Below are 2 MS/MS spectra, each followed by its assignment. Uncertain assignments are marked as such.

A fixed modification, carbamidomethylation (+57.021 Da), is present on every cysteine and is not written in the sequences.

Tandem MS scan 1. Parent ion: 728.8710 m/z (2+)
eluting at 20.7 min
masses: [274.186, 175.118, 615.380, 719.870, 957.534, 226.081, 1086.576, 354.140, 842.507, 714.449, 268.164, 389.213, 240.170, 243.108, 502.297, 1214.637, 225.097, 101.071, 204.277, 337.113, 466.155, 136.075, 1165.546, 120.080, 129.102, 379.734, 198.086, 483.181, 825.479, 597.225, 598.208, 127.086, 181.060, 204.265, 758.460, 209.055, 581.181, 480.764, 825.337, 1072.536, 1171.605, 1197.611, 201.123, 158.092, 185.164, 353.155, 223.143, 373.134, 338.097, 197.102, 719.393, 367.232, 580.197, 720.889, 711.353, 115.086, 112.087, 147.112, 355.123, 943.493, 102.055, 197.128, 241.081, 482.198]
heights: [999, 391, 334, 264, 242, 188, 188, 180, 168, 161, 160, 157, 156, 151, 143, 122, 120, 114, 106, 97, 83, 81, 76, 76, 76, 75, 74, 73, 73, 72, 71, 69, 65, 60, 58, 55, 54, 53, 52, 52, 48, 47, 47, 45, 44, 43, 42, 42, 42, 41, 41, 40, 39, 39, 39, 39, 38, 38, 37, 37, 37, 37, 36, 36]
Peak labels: 274.19 y_2; 175.12 y_1; 615.38 y_5; 719.87 parent-H2O++; 957.53 y_8; 226.08 b_2-NH3; 1086.58 y_9; 354.14 b_3-NH3; 842.51 y_7; 714.45 y_6; 389.21 y_3; 243.11 b_2; 502.30 y_4; 1214.64 y_10; 225.10 b_2-H2O; 101.07 a_1; 1165.55 b_10-H2O; 483.18 b_4-NH3; 825.48 y_7-NH3; 597.23 b_5-H2O; 598.21 b_5-NH3; 825.34 b_7-NH3; 1197.61 y_10-NH3; 158.09 y_1-NH3; 353.16 b_3-H2O; 373.13 int QED; 112.09 immonium R-NH3; 355.12 int QED-H2O; 102.06 immonium E; 482.20 b_4-H2O
Top candidate: QNQEDQVLLDVR
Confidence in the match: 75%
Neutral mass: 1455.727 Da

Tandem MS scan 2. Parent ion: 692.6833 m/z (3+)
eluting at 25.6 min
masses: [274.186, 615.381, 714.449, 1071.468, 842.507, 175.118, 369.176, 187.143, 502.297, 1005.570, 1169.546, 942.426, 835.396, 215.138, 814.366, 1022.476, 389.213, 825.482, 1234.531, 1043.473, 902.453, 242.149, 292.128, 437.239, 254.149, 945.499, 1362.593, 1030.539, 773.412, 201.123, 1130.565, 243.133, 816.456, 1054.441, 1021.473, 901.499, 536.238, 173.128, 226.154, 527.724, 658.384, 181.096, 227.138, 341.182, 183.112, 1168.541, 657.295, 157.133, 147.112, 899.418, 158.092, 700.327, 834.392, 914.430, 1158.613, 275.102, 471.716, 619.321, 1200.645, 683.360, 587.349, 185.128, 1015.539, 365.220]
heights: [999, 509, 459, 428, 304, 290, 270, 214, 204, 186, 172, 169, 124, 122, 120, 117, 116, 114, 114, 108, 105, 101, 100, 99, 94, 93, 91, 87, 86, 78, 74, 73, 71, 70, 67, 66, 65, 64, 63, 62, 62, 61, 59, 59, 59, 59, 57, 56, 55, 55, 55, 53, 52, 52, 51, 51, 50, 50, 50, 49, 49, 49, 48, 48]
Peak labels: 274.19 y_2; 615.38 y_5; 714.45 y_6; 1071.47 b_9; 842.51 y_7; 175.12 y_1; 502.30 y_4; 1005.57 y_8; 942.43 b_8; 215.14 int LE-CO; 814.37 b_7; 389.21 y_3; 825.48 y_7-NH3; 1234.53 b_10; 1043.47 a_9; 292.13 int YQ; 1362.59 b_11; 243.13 int LE; 1054.44 b_9-NH3; 536.24 b_9++; 527.72 b_9-NH3++; 158.09 y_1-NH3; 700.33 b_6; 914.43 a_8; 471.72 b_8++
Top candidate: GDLERQ(deam)NQEYQVLLDVR
Confidence in the match: 80%
Close rivals: GDLERQN(deam)QEYQVLLDVR, probability 15%
Neutral mass: 2075.028 Da

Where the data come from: The material is from Mus musculus. Recorded for this sample: genotype: wild type; treatment: anti-MCCA antibody pull-down. Cleavage enzyme: trypsin. These are HCD spectra acquired on Q Exactive.